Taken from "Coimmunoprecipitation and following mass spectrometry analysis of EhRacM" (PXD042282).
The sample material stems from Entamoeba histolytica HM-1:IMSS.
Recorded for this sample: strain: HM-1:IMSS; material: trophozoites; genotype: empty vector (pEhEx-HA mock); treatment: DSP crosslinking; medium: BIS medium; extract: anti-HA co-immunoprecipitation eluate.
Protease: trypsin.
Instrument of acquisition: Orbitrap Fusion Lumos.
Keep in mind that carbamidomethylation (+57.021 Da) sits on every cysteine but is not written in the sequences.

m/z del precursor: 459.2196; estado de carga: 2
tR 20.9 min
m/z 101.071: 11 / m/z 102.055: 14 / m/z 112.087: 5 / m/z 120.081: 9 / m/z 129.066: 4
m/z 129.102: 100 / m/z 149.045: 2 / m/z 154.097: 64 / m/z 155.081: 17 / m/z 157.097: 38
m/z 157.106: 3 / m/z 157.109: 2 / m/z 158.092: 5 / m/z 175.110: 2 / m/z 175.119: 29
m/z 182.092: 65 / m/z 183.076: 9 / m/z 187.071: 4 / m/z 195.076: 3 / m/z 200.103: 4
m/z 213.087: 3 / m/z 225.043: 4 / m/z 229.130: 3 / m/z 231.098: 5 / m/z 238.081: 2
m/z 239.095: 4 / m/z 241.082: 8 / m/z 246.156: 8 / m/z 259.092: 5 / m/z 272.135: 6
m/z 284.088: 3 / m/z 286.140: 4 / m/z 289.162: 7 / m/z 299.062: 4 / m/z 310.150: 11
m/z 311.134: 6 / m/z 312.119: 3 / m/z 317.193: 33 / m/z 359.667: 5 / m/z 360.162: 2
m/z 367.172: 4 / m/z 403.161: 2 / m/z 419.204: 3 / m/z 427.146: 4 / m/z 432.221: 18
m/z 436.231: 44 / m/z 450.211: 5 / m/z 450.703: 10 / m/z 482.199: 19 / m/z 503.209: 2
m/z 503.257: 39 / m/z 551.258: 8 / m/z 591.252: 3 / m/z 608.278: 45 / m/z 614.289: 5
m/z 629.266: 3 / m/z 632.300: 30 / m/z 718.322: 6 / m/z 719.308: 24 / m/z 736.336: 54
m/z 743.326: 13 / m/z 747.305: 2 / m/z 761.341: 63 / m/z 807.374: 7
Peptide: GVEEADAAR
Posterior probability: 0.99
Could also be: none close
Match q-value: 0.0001; Precursor neutral mass: 916.425 Da; Order not shown by the fragments: G1-V2
Assignments: 102.055 immonium E | 112.087 immonium R-NH3 | 129.102 a2 | 157.097 b2 | 157.109 y1-H2O | 158.092 y1-NH3 | 175.119 y1 | 187.071 internal AD | 229.130 y2-NH3 | 231.098 internal EE-CO | 241.082 internal EE-H2O | 246.156 y2 | 259.092 internal EE | 286.140 b3 | 317.193 y3 | 432.221 y4 | 450.211 p-H2O++ | 450.703 p-NH3++ | 503.257 y5 | 614.289 y6-H2O | 632.300 y6 | 743.326 b8 | 761.341 y7